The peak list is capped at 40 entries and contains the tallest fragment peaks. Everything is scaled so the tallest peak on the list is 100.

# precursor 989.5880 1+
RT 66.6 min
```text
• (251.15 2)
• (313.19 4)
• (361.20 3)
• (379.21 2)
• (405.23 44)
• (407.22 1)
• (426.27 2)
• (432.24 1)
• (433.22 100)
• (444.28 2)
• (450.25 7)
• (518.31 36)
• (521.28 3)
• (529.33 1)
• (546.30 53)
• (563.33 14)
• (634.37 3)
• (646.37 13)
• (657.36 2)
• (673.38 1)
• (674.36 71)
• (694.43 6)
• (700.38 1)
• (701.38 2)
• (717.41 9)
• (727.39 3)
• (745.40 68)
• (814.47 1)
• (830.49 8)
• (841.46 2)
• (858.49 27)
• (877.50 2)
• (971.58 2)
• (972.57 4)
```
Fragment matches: {"444.28": "y(4)", "694.43": "y(6)", "433.22": "b(4)", "546.30": "b(5)", "674.36": "b(6)", "745.40": "b(7)", "858.49": "b(8)", "426.27": "y(4)-H2O", "727.39": "b(7)-H2O", "841.46": "b(8)-NH3", "405.23": "a(4)", "518.31": "a(5)", "646.37": "a(6)", "717.41": "a(7)", "830.49": "a(8)", "971.58": "p-H2O", "251.15": "int. HI", "313.19": "int. IQA", "379.21": "int. HIQ", "450.25": "int. AHIQ"}
Best candidate: (-17.03)-QLAHIQALI
Certainty: confident
Modified residues: cyclisation to pyroglutamate on the N-terminus; Chemical formula: C46H76N12O12; Precursor error: +10.3 ppm; Intensity explained: 92%; Organism: Homo sapiens

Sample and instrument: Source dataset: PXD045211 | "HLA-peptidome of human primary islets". Taxon: Homo sapiens. Sample conditions: material: pancreatic islets; clinical group: non-diabetic donor; treatment: none (untreated); extract: HLA class I-bound peptides (W6/32 immunoprecipitation). Keep in mind that nobody digested this sample with a protease before measuring it. Data acquired on timsTOF SCP.